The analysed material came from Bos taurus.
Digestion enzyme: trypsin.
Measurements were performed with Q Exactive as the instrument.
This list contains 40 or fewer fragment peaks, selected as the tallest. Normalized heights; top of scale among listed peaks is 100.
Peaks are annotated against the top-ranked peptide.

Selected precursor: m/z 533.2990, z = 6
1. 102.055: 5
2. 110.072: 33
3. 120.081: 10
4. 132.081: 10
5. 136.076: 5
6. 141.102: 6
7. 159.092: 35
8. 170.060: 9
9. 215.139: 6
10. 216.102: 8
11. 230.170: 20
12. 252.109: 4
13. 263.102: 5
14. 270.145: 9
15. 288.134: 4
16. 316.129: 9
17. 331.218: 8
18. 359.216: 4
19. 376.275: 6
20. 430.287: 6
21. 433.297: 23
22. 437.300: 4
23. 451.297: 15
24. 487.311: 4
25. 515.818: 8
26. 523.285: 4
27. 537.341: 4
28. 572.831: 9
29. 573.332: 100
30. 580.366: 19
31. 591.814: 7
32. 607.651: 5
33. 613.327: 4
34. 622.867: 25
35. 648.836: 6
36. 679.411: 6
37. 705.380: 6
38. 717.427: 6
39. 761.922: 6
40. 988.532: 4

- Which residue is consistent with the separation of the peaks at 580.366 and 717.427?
  The gap is 137.061, which matches histidine (H), residue mass 137.059.

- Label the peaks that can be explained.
  376.275 (y1); 433.297 (y2); 580.366 (y3); 717.427 (y4); 359.216 (y4 2+); 523.285 (y7 2+); 591.814 (y8 2+); 648.836 (y9 2+); 705.380 (y10 2+); 761.922 (y11 2+); 613.327 (y13 3+); 331.218 (b1); 430.287 (b2); 487.311 (b3); 451.297 (b5 2+); 515.818 (b6 2+); 573.332 (b7 2+); 622.867 (b8 2+); 679.411 (b9 2+); 252.109 (int NH); 288.134 (int WE-CO); 316.129 (int WE); 102.055 (immonium E); 110.072 (immonium H); 120.081 (immonium F); 159.092 (immonium W); 230.170 (cleaved tag)

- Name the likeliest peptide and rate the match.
  [TMT6plex]-TVGGK[TMT6plex]EDVIWELLNHAQEHFGK[TMT6plex] (0.99)

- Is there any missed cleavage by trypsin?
  Count: 1. Location: after K5.

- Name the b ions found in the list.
  b1, b2, b3, b5, b6, b7, b8 and b9.